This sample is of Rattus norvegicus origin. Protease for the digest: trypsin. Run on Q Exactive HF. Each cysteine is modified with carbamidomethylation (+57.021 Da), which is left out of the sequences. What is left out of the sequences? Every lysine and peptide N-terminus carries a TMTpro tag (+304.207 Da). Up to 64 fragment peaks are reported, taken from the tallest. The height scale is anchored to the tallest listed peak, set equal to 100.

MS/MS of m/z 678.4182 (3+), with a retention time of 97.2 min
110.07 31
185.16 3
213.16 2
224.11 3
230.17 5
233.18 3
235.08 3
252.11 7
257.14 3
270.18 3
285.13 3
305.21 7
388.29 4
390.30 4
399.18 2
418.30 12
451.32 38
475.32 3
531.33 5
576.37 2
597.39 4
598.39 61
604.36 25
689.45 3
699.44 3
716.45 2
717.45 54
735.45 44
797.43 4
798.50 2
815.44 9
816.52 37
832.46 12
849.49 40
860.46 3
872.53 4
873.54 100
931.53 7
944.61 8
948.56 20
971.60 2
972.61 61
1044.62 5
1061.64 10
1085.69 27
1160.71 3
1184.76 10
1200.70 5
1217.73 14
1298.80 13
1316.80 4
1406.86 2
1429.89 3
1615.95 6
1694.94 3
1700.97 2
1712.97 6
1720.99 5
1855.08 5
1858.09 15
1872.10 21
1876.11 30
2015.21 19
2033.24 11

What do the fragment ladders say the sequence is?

The precursor at m/z 678.4182 with charge 3+ has a neutral mass of 2032.233 Da.

y series, read from the C-terminus, starting from water plus a proton (19.018):
y1 451.32: +432.30 = K(+304.21)
y2 598.39: +147.07 = F
y3 735.45: +137.06 = H
y4 849.49: +114.04 = N
y5 948.56: +99.07 = V
y6 1061.64: +113.08 = L/I
y7 1160.71: +99.07 = V
y8 1217.73: +57.02 = G
y9 1316.80: +99.07 = V
y10 1429.89: +113.09 = L/I
y? 1615.95: +186.06 = a mass that would fit W, or A + D, or E + G
Step from the final y ion to the whole peptide (MH+): 417.29 = L/I with the terminal +304.21

Stepping through the b ions from the N-terminus, beginning from a proton (1.007):
b1 418.30: +417.29 = L/I with the terminal +304.21
b2 475.32: +57.02 = G
b3 604.36: +129.04 = E
b4 717.45: +113.09 = L/I
b5 816.52: +99.07 = V
b6 873.54: +57.02 = G
b7 972.61: +99.07 = V
b8 1085.69: +113.08 = L/I
b9 1184.76: +99.07 = V
b10 1298.80: +114.04 = N
Subtract the last b ion from the whole peptide (MH+, less water): 716.43 = a gap (residues unknown)

For the matched peptide, IGELVGVLVNHFK, the calculated mass is 2032.233 Da. The steps do not tell L from I, so the letters chosen there are not shown by the ladders.

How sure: 0.99
Fragment matches:
immonium H 110.07
internal-LV-CO 185.16
internal-LV 213.16
internal-NH-CO 224.11
internal-NH 252.11
internal-HF-CO 257.14
internal-LVG 270.18
internal-HF 285.13
intact tag 305.21
a1 390.30
internal-NHF 399.18
b1 418.30
y1 451.32
b2 475.32
y6++ 531.33
a3 576.37
y2 598.39
b3 604.36
a4 689.45
b4-H2O 699.44
b4 717.45
y3 735.45
b5-H2O 798.50
b5 816.52
y4-NH3 832.46
y4 849.49
b6 873.54
y5-NH3 931.53
a7 944.61
y5 948.56
b7 972.61
y6-NH3 1044.62
y6 1061.64
b8 1085.69
y7 1160.71
b9 1184.76
y8-NH3 1200.70
y8 1217.73
b10 1298.80
y9 1316.80
y10 1429.89
y12 1615.95
parent 2033.24